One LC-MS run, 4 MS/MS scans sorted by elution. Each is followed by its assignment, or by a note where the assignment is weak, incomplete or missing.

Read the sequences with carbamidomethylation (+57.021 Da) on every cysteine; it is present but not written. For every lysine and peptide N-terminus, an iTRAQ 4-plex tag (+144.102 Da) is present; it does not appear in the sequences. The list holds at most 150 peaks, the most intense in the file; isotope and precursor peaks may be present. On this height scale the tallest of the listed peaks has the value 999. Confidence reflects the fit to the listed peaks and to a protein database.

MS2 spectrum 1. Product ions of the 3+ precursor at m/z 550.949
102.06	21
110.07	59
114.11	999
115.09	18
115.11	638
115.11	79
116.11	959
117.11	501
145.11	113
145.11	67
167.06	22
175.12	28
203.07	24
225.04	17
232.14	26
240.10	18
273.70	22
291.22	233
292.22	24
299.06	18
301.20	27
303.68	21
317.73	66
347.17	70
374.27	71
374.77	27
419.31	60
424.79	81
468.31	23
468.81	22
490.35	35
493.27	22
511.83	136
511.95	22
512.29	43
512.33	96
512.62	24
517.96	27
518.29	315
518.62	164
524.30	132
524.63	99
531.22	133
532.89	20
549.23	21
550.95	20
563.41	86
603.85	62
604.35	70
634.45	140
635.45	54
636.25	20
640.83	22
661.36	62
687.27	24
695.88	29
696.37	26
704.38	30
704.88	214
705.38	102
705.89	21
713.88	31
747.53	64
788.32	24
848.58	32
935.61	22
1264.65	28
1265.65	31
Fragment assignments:
114.11,reporter
116.11,reporter
115.11,reporter
117.11,reporter
518.29,prec-H3PO4+++
291.22,y1+
518.62,prec-H3PO4+++ iso1
634.45,y3+
511.83,y7++
531.22,b4-H3PO4+
145.11,cleaved tag
512.33,y7++ iso1
563.41,y2+
424.79,y5++
115.11,reporter
374.27,y4++
604.35,y9-H3PO4++ iso1
347.17,b2+
317.73,y3++
747.53,y4+
603.85,y9-H3PO4++
661.36,y10-H3PO4++
635.45,y3+ iso1
848.58,y5+
374.77,y4++ iso1
232.14,b1+
203.07,internal-DS
292.22,y1+ iso1
468.31,y6++
935.61,y6+
273.70,y2-NH3++
468.81,y6++ iso1
550.95,prec+++
First choice: SDS[Phospho]DSSTLAKK
Chance of being right: 65%
Lower-ranked matches: SDSDS[Phospho]STLAKK, probability 25%; SDSDSS[Phospho]TLAKK, probability 10%
Neutral mass: 1649.825 Da

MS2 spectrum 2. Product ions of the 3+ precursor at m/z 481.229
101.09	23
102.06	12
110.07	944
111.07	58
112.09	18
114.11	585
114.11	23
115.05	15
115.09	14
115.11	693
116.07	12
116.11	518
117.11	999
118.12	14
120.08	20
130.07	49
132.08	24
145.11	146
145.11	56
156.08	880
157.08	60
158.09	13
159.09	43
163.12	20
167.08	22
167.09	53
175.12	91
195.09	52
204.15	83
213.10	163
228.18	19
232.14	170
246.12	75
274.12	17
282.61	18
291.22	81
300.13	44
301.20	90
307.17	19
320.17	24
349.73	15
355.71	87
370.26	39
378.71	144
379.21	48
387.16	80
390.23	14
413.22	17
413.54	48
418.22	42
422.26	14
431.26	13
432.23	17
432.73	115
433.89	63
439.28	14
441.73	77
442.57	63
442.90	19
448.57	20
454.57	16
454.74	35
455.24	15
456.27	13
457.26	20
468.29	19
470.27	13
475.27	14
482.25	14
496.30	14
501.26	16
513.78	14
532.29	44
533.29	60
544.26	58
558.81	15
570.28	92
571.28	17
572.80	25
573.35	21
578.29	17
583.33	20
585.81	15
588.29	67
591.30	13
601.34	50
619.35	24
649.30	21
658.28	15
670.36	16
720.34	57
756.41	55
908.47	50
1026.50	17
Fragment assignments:
117.11,reporter
110.07,Imm-H
156.08,y1+
115.11,reporter
114.11,reporter
116.11,reporter
232.14,b1+
213.10,y2+
145.11,cleaved tag
378.71,y6++
204.15,a1+
387.16,y4+
588.29,b4-H3PO4+
157.08,y1+ iso1
111.07,Imm-H iso1
756.41,y6+
195.09,y2-H2O+
601.34,internal-PKSSG
379.21,y6++ iso1
300.13,y3+
159.09,Imm-W
418.22,b2+
370.26,internal-PK
114.11,reporter
448.57,prec-H3PO4+++
413.22,y7-H3PO4++
501.26,b3-H2O+
390.23,a2+
118.12,reporter iso1
First choice: SWTS[Phospho]PKSSGH
Chance of being right: 95%
Elemental formula: C54[13C]6H93N16[15N]2O21P
Neutral mass: 1440.665 Da
Stretches of unproven order: T3-S4, P5-K6

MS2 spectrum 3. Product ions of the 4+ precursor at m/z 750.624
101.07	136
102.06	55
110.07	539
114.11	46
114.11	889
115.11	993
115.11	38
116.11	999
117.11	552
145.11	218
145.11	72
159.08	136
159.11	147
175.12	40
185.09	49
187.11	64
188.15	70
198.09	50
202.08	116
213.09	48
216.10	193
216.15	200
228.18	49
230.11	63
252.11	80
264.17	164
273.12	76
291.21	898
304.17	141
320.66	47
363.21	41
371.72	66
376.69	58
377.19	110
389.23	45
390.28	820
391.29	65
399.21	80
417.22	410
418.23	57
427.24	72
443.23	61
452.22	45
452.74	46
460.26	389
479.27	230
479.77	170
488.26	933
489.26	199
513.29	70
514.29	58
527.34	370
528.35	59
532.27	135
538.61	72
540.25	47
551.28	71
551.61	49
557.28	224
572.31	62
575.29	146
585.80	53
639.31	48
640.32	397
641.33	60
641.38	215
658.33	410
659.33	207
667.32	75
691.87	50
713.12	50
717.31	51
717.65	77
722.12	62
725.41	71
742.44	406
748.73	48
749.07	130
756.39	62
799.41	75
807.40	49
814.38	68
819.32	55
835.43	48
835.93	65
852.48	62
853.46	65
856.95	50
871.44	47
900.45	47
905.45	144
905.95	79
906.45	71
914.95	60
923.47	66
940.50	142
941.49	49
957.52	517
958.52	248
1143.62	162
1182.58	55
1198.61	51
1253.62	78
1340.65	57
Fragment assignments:
116.11,reporter
115.11,reporter
488.26,b4+
291.21,y1+
114.11,reporter
390.28,y2+
117.11,reporter
110.07,Imm-H
957.52,y7+
417.22,b3+
658.33,b6-H3PO4+
742.44,y5+
460.26,a4+
527.34,y3+
958.52,y7+ iso1
479.27,y7++
557.28,b5-H2O+
145.11,cleaved tag
641.38,y4+
659.33,b6-H3PO4+ iso1
216.15,b1+
489.26,b4+ iso1
216.10,internal-NT
479.77,y7++ iso1
264.17,y3++
1143.62,y9+
159.11,internal-SV-CO
575.29,b5+
940.50,y7-NH3+
159.08,internal-AS
101.07,Imm-Q
202.08,internal-SN
252.11,internal-NH
399.21,b3-H2O+
273.12,internal-SNA
427.24,y6-NH3++
725.41,y5-NH3+
188.15,a1+
814.38,b13++
923.47,b17-H3PO4++
371.72,y5++
391.29,y2+ iso1
853.46,y6-NH3+
187.11,internal-SV
230.11,internal-QT
572.31,y9++
852.48,y6-H2O+
528.35,y3+ iso1
418.23,b3+ iso1
1340.65,y23-NH3++
102.06,Imm-E
198.09,internal-NT-H2O
941.49,y7-NH3+ iso1
748.73,y19+++
114.11,reporter
389.23,a3+
452.22,internal-TNHV
363.21,y5-NH3++
115.11,reporter
First choice: ASNAST[Phospho]PTKGNTETGASVSQTNHVK
Chance of being right: 85%
Lower-ranked matches: ASNASTPT[Phospho]KGNTETGASVSQTNHVK, probability 5%
Elemental formula: C112[13C]9H204N36[15N]3O47P
Neutral mass: 2998.467 Da
Stretches of unproven order: S2-N3, P7-E13, T14-A16, S17-V18, S19-Q20

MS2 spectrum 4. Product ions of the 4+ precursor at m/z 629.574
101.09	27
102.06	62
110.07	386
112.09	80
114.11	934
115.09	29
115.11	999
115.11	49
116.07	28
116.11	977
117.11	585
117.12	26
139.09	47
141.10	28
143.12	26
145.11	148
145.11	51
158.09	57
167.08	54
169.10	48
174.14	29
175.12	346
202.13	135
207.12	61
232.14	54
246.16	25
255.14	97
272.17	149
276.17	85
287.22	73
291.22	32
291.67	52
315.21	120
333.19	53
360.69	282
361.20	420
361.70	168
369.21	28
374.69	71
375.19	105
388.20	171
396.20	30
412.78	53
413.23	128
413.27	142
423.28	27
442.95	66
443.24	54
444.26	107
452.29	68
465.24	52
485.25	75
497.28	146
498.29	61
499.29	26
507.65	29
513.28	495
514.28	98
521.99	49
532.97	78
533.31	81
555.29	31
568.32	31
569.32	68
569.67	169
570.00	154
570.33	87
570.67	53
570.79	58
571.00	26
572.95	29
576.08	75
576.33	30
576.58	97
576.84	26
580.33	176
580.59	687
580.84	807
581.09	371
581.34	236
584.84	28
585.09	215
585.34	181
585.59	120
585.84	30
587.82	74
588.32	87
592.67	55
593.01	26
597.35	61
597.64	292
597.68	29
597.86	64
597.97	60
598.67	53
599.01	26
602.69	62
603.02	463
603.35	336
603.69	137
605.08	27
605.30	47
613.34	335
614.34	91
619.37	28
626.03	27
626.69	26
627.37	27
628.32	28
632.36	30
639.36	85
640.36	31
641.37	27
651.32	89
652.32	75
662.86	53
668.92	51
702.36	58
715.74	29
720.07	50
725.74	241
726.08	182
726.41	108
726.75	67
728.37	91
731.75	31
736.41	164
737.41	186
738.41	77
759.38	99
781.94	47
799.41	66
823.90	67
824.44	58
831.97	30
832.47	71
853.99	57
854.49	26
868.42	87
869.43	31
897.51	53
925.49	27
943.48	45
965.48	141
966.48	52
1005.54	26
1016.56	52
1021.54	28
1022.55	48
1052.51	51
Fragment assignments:
115.11,reporter
116.11,reporter
114.11,reporter
117.11,reporter
513.28,b4-H3PO4+
110.07,Imm-H
175.12,y1+
613.34,y5+
145.11,cleaved tag
965.48,y9-H3PO4+
202.13,b1+
413.23,y3+
315.21,b2+
444.26,b3+
514.28,b4-H3PO4+ iso1
255.14,y4-NH3++
614.34,y5+ iso1
728.37,y6+
868.42,y8-H3PO4+
276.17,y2+
112.09,Imm-R-NH3
287.22,a2+
799.41,y7+
102.06,Imm-E
207.12,y3++
158.09,y1-NH3+
662.86,y11-H3PO4++
966.48,y9-H3PO4+ iso1
1052.51,y10-H3PO4+
115.11,reporter
869.43,y8-H3PO4+ iso1
396.20,y3-NH3+
174.14,a1+
605.08,prec-H3PO4++++
117.12,reporter
First choice: GLES[Phospho]PLKKSPS[Phospho]ADSIHTR
Chance of being right: 90%
Lower-ranked matches: GLES[Phospho]PLKKS[Phospho]PSADSIHTR, probability 5%
Elemental formula: C94[13C]9H177N28[15N]3O37P2
Neutral mass: 2514.267 Da
Stretches of unproven order: S4-S11, S14-I15

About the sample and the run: Origin (species): Mus musculus. Conditions of this sample: material: primary astrocytes; extract: singly phosphorylated peptides; fraction: 2. Proteins were cut into peptides with trypsin. For these measurements the instrument was Q Exactive.